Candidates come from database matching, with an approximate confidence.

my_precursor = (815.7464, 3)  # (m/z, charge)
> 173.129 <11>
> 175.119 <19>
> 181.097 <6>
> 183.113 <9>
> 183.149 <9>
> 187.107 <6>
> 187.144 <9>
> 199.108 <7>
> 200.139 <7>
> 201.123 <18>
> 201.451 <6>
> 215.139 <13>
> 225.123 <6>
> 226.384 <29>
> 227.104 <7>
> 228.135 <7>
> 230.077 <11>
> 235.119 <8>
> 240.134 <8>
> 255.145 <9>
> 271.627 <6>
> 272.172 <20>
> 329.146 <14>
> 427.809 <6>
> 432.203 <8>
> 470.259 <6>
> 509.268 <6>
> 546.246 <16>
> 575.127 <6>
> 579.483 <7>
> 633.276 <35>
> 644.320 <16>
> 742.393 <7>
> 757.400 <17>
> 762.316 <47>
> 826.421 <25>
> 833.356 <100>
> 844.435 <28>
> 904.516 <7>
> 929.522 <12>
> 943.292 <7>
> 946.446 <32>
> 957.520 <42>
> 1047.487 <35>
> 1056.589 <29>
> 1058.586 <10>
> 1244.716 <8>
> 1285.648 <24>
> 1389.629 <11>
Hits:
- [Carbamyl]-MRDVVLSIVNDLTIAESNC[Carbamidomethyl]PR (likely, 80%)
Precursor neutral mass: 2444.217 Da
Assigned peaks: 173.129 internal LS-CO; 175.119 y1; 183.113 internal LS-H2O; 187.144 internal LT-CO; 201.123 internal LS; 215.139 internal LT; 230.077 internal ND; 255.145 y2-NH3; 272.172 y2; 329.146 internal VND; 432.203 y3; 470.259 b8-H2O++; 546.246 y4; 633.276 y5; 644.320 b5; 757.400 b6; 762.316 y6; 826.421 b7-H2O; 833.356 y7; 844.435 b7; 929.522 a8; 946.446 y8; 957.520 b8; 1047.487 y9; 1056.589 b9; 1285.648 b11; 1389.629 y12

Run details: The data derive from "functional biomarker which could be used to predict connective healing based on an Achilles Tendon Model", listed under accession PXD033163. The sample comes from Homo sapiens. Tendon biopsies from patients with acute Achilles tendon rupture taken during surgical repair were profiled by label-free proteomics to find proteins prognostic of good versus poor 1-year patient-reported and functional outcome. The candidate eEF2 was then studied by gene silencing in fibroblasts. Experimental condition: material: Achilles tendon biopsy; clinical group: acute Achilles tendon rupture; method: C18 nanoLC, Q Exactive HF, data-dependent HCD. The protein sample was treated with trypsin for digestion. Fragment ions were generated by HCD.